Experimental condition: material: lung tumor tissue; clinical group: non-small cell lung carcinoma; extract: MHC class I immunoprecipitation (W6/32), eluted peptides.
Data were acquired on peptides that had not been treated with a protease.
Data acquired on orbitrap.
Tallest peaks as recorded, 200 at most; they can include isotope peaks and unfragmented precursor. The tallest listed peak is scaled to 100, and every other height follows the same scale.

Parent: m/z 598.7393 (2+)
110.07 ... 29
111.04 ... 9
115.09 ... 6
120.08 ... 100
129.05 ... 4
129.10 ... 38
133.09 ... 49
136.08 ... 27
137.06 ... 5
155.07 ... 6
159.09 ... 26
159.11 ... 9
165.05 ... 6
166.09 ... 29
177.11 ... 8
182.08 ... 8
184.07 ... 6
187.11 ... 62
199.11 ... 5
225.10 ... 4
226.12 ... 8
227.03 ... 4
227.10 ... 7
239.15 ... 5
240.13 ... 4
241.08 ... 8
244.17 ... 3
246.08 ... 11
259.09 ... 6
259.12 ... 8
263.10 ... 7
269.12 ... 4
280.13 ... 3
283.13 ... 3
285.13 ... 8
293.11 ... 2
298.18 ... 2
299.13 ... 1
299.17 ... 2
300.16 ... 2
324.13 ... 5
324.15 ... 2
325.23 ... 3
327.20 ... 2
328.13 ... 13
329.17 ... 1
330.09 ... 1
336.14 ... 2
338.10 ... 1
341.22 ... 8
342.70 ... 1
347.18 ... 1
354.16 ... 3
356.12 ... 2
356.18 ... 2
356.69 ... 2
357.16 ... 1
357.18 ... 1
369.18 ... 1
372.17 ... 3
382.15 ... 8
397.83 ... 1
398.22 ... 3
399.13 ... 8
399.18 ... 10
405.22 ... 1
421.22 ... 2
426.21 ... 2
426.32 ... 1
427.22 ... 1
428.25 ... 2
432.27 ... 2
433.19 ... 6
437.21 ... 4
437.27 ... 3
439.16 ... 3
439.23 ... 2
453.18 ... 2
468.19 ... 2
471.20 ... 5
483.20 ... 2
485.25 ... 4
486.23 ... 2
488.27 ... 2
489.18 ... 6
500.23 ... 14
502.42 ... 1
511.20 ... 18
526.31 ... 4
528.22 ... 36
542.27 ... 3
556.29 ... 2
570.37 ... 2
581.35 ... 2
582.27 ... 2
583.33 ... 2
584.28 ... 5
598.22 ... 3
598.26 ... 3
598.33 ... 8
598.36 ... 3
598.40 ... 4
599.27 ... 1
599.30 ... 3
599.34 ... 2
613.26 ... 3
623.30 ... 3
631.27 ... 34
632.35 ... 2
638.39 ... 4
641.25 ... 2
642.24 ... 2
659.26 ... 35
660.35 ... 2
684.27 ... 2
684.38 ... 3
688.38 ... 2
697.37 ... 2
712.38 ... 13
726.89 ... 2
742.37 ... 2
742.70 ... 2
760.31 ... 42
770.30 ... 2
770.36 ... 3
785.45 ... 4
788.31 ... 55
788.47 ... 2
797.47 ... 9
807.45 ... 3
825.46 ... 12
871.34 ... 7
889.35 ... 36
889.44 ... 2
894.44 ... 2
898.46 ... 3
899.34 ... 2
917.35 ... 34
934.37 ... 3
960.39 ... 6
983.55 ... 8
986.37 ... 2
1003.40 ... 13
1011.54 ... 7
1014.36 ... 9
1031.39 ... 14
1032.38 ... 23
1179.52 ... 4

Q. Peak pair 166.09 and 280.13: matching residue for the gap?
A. Taking the difference yields 114.04, in agreement with asparagine (N), residue mass 114.04.

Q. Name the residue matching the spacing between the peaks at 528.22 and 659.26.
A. Delta = 131.04; match: methionine (M) (residue mass 131.04).

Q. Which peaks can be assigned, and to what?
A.
120.08,imm. F
166.09,y1
263.10,y2-NH3
280.13,y2
382.15,b3-NH3
399.18,b3
500.23,a4
511.20,b4-NH3
528.22,b4
631.27,a5
641.25,b5-H2O
642.24,b5-NH3
659.26,b5
760.31,a6
770.30,b6-H2O
788.31,b6
889.35,a7
899.34,b7-H2O
917.35,b7
1003.40,a8
1014.36,b8-NH3
1031.39,b8

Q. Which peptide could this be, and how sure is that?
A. (pyro)-QMREMEENF (99%)
Probable co-eluting peptide: SVPEFPLSPPK [z=2] - b2 187.11, y2 244.17, y3 341.22, y4 428.25, y6 638.39, y7 785.45